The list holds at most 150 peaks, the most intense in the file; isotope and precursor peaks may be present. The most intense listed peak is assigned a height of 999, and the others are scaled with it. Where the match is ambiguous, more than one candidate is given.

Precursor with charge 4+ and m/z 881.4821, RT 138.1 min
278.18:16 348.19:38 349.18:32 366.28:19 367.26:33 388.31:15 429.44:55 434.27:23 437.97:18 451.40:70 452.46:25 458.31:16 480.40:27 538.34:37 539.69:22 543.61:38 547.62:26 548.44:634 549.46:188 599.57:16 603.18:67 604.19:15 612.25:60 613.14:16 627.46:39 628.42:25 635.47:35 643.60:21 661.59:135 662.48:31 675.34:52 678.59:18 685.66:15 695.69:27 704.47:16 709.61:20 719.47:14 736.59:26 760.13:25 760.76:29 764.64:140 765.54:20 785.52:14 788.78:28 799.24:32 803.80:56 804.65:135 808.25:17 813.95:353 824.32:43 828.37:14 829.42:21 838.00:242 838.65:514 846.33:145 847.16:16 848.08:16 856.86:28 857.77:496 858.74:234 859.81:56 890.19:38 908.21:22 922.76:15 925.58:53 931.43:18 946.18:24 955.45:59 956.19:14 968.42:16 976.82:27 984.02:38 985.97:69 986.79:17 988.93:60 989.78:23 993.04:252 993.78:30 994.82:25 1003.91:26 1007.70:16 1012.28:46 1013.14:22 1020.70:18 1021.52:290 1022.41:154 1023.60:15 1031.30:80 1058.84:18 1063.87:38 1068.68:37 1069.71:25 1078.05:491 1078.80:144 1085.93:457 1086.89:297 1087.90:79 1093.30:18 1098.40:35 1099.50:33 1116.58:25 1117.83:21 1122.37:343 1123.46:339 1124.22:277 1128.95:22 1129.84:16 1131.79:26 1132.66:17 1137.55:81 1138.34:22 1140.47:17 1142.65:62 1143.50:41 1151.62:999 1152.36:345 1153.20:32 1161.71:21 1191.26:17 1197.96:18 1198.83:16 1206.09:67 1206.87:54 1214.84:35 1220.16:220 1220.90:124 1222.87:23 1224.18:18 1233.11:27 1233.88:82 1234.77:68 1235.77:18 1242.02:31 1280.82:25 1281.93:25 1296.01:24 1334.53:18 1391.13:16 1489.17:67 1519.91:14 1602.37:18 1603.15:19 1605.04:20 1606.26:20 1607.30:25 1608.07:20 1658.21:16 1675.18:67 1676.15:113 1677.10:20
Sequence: (+304.21)-ENSPAAFPDREGVPPTALFHPMPVLPK(+304.21)
Assignment confidence: 0.99
Mods: a TMTpro tag on the N-terminus and a TMTpro tag on K27
Molecular formula: C150[13C]14H254N36[15N]4O43S
Share of listed intensity explained: 28%
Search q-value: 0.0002
Species: Homo sapiens
Measured neutral mass: 3521.899 Da
Order not shown by the fragments: E1-S3, P4-D9, R10-V13, P14-L18, P21-M22, L25-P26
Assignments:
mz,ion
451.40,y(1)
452.46,y(1) isotope
548.44,y(2) or b(2)
635.47,b(3)
643.60,y(3)-H2O
661.59,y(3)
662.48,y(3) isotope
760.76,y(4)
838.00,b(13)^2
857.77,y(5)
858.74,y(5) isotope
1078.05,b(18)^2
1085.93,y(7)
1086.89,y(7) isotope
1222.87,y(8)
1233.88,b(9)
1234.77,b(9) isotope

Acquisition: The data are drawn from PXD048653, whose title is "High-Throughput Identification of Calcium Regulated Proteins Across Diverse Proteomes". organism=Homo sapiens. Sample conditions: strain: HEK293T; material: cell lysate, soluble fraction after heating; treatment: thermal gradient 42-62 °C (PISA). Digested with trypsin. Mass spectrometer Orbitrap Eclipse, fragmentation CID. Fragment masses are of low resolution, good to about 0.5 m/z.